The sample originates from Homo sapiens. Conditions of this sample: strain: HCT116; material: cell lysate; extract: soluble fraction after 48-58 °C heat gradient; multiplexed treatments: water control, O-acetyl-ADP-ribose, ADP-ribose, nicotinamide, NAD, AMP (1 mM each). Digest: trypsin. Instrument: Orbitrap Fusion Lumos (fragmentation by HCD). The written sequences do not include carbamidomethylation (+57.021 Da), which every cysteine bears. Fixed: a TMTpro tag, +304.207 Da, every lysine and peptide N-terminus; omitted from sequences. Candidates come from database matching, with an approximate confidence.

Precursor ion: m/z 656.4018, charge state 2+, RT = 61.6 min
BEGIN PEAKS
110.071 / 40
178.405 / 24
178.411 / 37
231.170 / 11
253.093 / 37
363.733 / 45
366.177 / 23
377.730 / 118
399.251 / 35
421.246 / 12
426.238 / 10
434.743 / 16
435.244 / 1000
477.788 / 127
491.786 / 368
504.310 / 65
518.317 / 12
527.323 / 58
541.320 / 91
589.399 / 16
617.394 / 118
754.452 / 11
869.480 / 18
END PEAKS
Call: AQIHDLVLV
Chance of being right: 0.99
Elemental formula: C54[13C]7H103N13[15N]2O16; Precursor error: +0.6 ppm; Intensity explained: 84%; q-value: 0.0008; Protein's organism: Homo sapiens; Cleavage: one end was not made by the enzyme; Order taken from the database: A1-Q2, L8-V9
Interpreted peaks: 435.244 b5++; 491.786 b6++; 377.730 b4++; 617.394 b3+; 541.320 b7++; 504.310 b2+; 110.071 imm H; 253.093 HD internal; 366.177 IHD internal; 869.480 b5+; 589.399 a3+; 754.452 b4+; 231.170 y2+; 426.238 b5-H2O++